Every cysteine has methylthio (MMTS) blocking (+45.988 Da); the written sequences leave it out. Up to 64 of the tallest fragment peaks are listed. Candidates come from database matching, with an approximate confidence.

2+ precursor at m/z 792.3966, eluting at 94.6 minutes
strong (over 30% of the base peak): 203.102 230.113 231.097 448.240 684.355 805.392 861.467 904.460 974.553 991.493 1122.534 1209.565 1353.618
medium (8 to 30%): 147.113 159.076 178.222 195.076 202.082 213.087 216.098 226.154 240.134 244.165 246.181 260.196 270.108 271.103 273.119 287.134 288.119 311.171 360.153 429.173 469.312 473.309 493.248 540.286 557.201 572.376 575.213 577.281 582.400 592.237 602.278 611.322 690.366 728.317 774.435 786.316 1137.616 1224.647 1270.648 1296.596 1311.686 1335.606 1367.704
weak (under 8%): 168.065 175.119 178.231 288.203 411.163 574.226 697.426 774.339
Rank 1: SANSSYISSDVNVIK
Match probability: 99%
Elemental formula: C67H110N18O26 | Monoisotopic mass: 1582.7839 Da | Share of listed intensity explained: 24% | Backbone bonds with an ion: 11 of 14 | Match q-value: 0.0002 | Protein: Ankyrin repeat domain 12 (Ankrd12, G5E893) | Position in protein: 1355-1369 | Organism: Mus musculus
Fragment assignments:
- y1, 147.113
- y2, 260.196
- y4, 473.309
- y5, 572.376
- y7, 774.435
- y8, 861.467
- y9, 974.553
- y10, 1137.616
- y11, 1224.647
- y12, 1311.686
- b2, 159.076
- b3, 273.119
- b4, 360.153
- b5-18, 429.173
- b6-18, 592.237
Apparently also in the isolation window: TQGSSMSVDLESDVK, charge 2, m/z 791.87; its peaks: b2 230.113, y2 246.181, b3 287.134, y4 448.240, y5 577.281, y6 690.366, y7 805.392, y8 904.460, y9 991.493, y10 1122.534, y11 1209.565, y12 1296.596, y13 1353.618

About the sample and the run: Organism of origin: Mus musculus. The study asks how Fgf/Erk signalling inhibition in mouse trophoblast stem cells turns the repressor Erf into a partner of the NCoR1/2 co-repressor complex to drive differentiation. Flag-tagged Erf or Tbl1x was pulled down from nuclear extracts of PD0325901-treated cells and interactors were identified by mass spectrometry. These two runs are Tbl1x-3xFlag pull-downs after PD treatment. Sample details: strain: TSGFP trophoblast stem cell line; material: trophoblast stem cells; genotype: Tbl1x-3xFlag overexpression; treatment: PD0325901; dose: 3 µM; extract: anti-FLAG co-immunoprecipitation of nuclear extract, on-bead digest; method: Orbitrap Fusion Lumos. Peptides were produced with trypsin as the protease. The spectra were recorded with HCD fragmentation.